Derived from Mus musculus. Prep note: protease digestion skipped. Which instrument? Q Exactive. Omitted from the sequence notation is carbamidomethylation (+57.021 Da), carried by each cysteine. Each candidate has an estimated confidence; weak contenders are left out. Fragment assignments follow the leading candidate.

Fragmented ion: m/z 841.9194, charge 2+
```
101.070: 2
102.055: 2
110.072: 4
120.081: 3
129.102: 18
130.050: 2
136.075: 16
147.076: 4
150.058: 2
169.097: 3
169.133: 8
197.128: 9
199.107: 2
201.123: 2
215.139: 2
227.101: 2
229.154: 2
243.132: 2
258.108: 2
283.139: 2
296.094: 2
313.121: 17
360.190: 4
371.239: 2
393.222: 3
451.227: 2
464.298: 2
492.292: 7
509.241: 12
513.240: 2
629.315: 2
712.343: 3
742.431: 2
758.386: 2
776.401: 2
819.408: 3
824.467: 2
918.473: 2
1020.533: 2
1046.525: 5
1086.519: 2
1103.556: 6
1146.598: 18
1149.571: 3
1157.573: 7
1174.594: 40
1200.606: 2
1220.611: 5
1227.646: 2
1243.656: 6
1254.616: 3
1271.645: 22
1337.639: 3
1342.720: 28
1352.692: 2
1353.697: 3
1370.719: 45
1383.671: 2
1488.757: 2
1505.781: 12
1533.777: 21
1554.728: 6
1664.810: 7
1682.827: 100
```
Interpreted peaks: 102.055 (E immonium) | 136.075 (Y immonium) | 150.058 (y1) | 169.097 (b2-NH3) | 169.133 (int. PV-CO) | 197.128 (int. PV) | 283.139 (b3-NH3) | 313.121 (y2) | 360.190 (int. PVY) | 451.227 (b8-NH3 2+) | 509.241 (y4) | 758.386 (b15-H2O 2+) | 819.408 (b7) | 918.473 (b8) | 1020.533 (y10) | 1103.556 (b11) | 1146.598 (a12) | 1149.571 (y11) | 1157.573 (b12-NH3) | 1174.594 (b12) | 1220.611 (y12) | 1243.656 (a13) | 1254.616 (b13-NH3) | 1271.645 (b13) | 1342.720 (a14) | 1352.692 (b14-H2O) | 1353.697 (b14-NH3) | 1370.719 (b14) | 1383.671 (y13) | 1505.781 (a15) | 1533.777 (b15) | 1554.728 (y15) | 1682.827 (precursor)
Best candidate: KGNYAERVGAGAPVYM (confidence 99%)
Modified residues: none
Mass error: -0.2 ppm
Cleavages seen: 12 of 15
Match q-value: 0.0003
Observed mass: 1681.824 Da